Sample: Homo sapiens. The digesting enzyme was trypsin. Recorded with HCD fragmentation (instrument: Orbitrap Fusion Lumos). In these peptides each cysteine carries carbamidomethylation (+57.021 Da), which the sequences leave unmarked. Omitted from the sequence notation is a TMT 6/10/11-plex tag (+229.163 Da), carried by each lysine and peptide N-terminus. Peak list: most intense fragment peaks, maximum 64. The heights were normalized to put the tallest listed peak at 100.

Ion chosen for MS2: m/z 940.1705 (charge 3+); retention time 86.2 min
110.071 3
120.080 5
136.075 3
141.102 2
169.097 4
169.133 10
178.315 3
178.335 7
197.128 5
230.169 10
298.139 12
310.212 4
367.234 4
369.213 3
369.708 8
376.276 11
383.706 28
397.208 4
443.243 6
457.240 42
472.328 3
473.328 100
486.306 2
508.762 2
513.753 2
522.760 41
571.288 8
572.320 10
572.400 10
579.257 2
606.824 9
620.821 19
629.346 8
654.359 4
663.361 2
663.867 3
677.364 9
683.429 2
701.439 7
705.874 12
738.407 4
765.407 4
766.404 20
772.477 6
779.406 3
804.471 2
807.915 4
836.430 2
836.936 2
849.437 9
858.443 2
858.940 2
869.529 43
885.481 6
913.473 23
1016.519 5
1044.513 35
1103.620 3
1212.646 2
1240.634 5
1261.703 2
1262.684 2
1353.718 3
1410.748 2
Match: LNDGHFMPVLGFGTYAPAEVPK
Chance of being right: 0.99
Modified residues: only the fixed ones
Error: -1.2 ppm
Backbone bonds with an ion: 18 of 21
Measured neutral mass: 2817.490 Da
Residues whose order the peaks leave open: L1-D3, Y15-A16
Fragment ions:
ion	m/z
y2	473.328
y6	869.529
b6^2	457.240
b7^2	522.760
b7	1044.513
b5^2	383.706
b6	913.473
b5	766.404
b9^2	620.821
internal PAE	298.139
b11^2	705.874
y1	376.276
internal PV-CO	169.133
b3	572.320
intact tag	230.169
y3	572.400
b14-H2O^2	849.437
b10^2	677.364
b8^2	571.288
b4	629.346
y4	701.439
y5	772.477
a6	885.481
b9	1240.634
internal PV	197.128
a7	1016.519
imm F	120.080
a5	738.407
internal PVL	310.212
b13^2	807.915
internal AP	169.097
internal PVLG	367.234
internal PAEV	397.208
imm H	110.071
b10	1353.718
imm Y	136.075
b12^2	779.406
y8	1103.620
y10	1261.703
internal AP-CO	141.102
b14^2+i	858.940
b11	1410.748
b7-H2O^2	513.753
b14^2	858.443
a9	1212.646
y4-H2O	683.429